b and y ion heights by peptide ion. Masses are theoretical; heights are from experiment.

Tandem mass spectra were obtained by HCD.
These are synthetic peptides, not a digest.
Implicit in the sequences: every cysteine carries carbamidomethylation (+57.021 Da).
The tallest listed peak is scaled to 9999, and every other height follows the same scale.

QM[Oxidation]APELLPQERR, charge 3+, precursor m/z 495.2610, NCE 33
166.114 : 800 y2(2+)
175.119 : 800 y1
276.101 : 500 b2
331.220 : 600 y2
343.191 : 1400 y5(2+)
347.138 : 100 b3
399.733 : 800 y6(2+)
456.275 : 2400 y7(2+)
520.796 : 2099 y8(2+)
569.322 : 9999 y9(2+)
588.321 : 100 y4
604.841 : 7699 y10(2+)
678.359 : 500 y11(2+)
685.374 : 1100 y5
798.458 : 100 y6

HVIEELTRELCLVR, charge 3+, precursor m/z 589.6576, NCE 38
175.119 : 2800 y1
237.135 : 3601 b2
274.187 : 300 y2
350.219 : 300 b3
387.271 : 200 y3
473.269 : 200 y7(2+)
479.261 : 200 b4
523.792 : 200 y8(2+)
547.302 : 600 y4
554.293 : 200 b9(2+)
580.334 : 1100 y9(2+)
608.304 : 300 b5
610.835 : 200 b10(2+)
644.856 : 1500 y10(2+)
660.386 : 700 y5
690.851 : 300 b11(2+)
709.377 : 1500 y11(2+)
721.388 : 200 b6
765.919 : 9999 y12(2+)
789.429 : 700 y6
815.453 : 5400 y13(2+)

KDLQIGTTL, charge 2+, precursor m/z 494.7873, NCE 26
132.102 : 5898 y1
233.150 : 9999 y2
243.140 : 300 b4(2+)
244.129 : 700 b2
328.192 : 300 b6(2+)
334.197 : 600 y3
357.213 : 1300 b3
378.716 : 400 b7(2+)
391.219 : 1000 y4
485.272 : 1999 b4
504.303 : 1999 y5
598.356 : 7099 b5
632.361 : 400 y6
655.377 : 2199 b6
756.425 : 6801 b7
857.473 : 8300 b8

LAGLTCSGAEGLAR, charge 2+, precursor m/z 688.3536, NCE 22
175.119 : 900 y1
185.128 : 1200 b2
242.150 : 2800 b3
246.156 : 1700 y2
355.234 : 2600 b4
359.240 : 200 y3
416.262 : 1899 y4
456.282 : 1600 b5
460.716 : 200 y9(2+)
511.240 : 1700 y10(2+)
545.304 : 1200 y5
567.782 : 1100 y11(2+)
596.293 : 3999 y12(2+)
616.312 : 1300 b6
631.812 : 2400 y13(2+)
673.363 : 2900 y7
703.344 : 500 b7
760.395 : 3999 y8
831.403 : 500 b9
920.425 : 6801 y9
960.445 : 600 b10
1021.473 : 9999 y10
1130.551 : 700 b12
1134.557 : 200 y11
1191.579 : 1800 y12
1201.588 : 200 b13

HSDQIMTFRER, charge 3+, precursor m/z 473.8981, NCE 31
175.119 : 1400 y1
225.098 : 1300 b2
304.162 : 400 y2
340.125 : 300 b3
354.693 : 200 y5(2+)
420.213 : 400 y6(2+)
476.755 : 400 y7(2+)
540.785 : 3899 y8(2+)
558.766 : 100 b9(2+)
581.268 : 800 b5
598.298 : 2600 y9(2+)
607.331 : 200 y4
623.288 : 300 b10(2+)
641.814 : 9999 y10(2+)
708.379 : 300 y5
839.419 : 400 y6

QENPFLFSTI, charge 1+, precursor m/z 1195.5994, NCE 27
233.150 : 448 y2
258.108 : 2239 b2
372.151 : 4477 b3
469.204 : 895 b4
580.334 : 746 y5
616.273 : 5371 b5
729.357 : 9999 b6
824.455 : 9701 y7
876.425 : 9403 b7
938.498 : 1642 y8
963.457 : 3283 b8
1064.505 : 1343 b9

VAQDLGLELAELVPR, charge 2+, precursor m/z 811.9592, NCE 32
171.113 : 900 b2
175.119 : 500 y1
272.172 : 3501 y2
299.171 : 700 b3
371.240 : 1300 y3
414.198 : 1700 b4
484.324 : 1100 y4
527.282 : 300 b5
584.304 : 300 b6
613.367 : 1200 y5
684.404 : 2400 y6
697.388 : 200 b7
797.488 : 3000 y7
826.430 : 200 b8
926.531 : 4399 y8
939.515 : 100 b9
1039.615 : 2300 y9
1096.636 : 9999 y10
1209.720 : 2500 y11
1324.747 : 3000 y12
1452.806 : 400 y13
1523.843 : 100 y14

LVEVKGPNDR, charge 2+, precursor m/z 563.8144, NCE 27
175.119 : 1500 y1
213.160 : 3401 b2
342.202 : 5600 b3
343.683 : 700 y6(2+)
393.217 : 1600 y7(2+)
441.271 : 2099 b4
457.738 : 4799 y8(2+)
501.242 : 1400 y4
507.272 : 2600 y9(2+)
558.263 : 9999 y5
569.366 : 600 b5
626.387 : 500 b6
686.358 : 5497 y6
785.426 : 2900 y7
914.469 : 3999 y8
952.510 : 800 b9

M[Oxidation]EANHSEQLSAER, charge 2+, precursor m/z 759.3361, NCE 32
175.119 : 2820 y1
277.085 : 3332 b2
304.162 : 513 y2
348.122 : 2307 b3
375.199 : 1025 y3
462.165 : 1025 b4
462.231 : 2563 y4
528.757 : 3845 y9(2+)
575.315 : 1794 y5
585.779 : 2051 y10(2+)
599.224 : 1794 b5
621.297 : 4357 y11(2+)
685.818 : 1282 y12(2+)
703.373 : 2563 y6
815.299 : 513 b7
832.416 : 3589 y7
919.448 : 9999 y8
943.357 : 513 b8
1056.507 : 5126 y9
1170.550 : 3076 y10
1241.587 : 1538 y11
1370.630 : 256 y12

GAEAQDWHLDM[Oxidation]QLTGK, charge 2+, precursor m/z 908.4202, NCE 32
129.066 : 2500 b2
147.113 : 700 y1
204.134 : 1600 y2
258.108 : 1800 b3
305.182 : 2300 y3
329.146 : 1100 b4
418.266 : 700 y4
457.204 : 700 b5
546.325 : 300 y5
622.808 : 200 y10(2+)
680.322 : 300 y11(2+)
693.360 : 9999 y6
744.351 : 300 y12(2+)
758.310 : 300 b7
779.870 : 200 y13(2+)
808.387 : 2099 y7
844.391 : 200 y14(2+)
895.369 : 300 b8
921.471 : 700 y8
1008.453 : 300 b9
1058.530 : 5297 y9
1123.480 : 700 b10
1244.609 : 3899 y10
1270.516 : 300 b11
1359.636 : 3899 y11
1487.695 : 2199 y12
1511.658 : 300 b13
1558.732 : 1899 y13
1687.774 : 400 y14

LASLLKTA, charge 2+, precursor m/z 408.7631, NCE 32
185.128 : 9999 b2
191.103 : 1800 y2
272.160 : 3601 b3
319.198 : 8998 y3
385.245 : 2199 b4
432.282 : 5297 y4
545.366 : 800 y5
632.398 : 4299 y6
703.435 : 2700 y7